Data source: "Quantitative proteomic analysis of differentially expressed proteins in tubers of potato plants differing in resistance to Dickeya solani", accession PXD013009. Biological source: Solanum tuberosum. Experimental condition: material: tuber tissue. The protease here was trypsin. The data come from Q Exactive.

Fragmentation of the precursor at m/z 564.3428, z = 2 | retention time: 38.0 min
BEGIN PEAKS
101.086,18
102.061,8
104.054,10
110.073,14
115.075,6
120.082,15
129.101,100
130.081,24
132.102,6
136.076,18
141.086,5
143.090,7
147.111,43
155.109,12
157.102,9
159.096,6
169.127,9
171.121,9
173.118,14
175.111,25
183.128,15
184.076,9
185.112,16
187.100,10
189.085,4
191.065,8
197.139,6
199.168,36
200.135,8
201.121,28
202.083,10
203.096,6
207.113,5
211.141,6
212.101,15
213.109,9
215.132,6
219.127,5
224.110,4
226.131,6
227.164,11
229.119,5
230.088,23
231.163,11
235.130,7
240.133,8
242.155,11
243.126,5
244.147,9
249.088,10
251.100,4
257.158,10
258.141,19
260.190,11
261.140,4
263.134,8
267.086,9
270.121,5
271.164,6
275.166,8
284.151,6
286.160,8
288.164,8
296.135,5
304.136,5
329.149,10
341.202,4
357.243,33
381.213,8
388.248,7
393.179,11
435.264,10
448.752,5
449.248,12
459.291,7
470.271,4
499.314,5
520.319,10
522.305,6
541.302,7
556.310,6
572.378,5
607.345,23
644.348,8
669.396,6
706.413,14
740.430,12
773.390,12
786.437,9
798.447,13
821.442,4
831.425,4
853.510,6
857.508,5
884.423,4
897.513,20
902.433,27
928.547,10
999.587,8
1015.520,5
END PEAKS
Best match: KAAGEVLALQK
Confidence: 0.90
Lower-ranked matches: none
Elemental formula: C50H90N14O15
Calculated monoisotopic mass: 1126.6710 Da
Intensity explained: 21%
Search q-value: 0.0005
Neutral mass: 1126.671 Da
Residues the ladder does not order: G4-V6
Identified fragments: 129.101: y1-H2O, 147.111: y1, 258.141: y2-NH3, 740.430: b8, 928.547: y9, 999.587: y10, 275.166: y2, 388.248: y3, 459.291: y4, 853.510: b9, 669.396: b7, 556.310: b6, 572.378: y5, 857.508: y8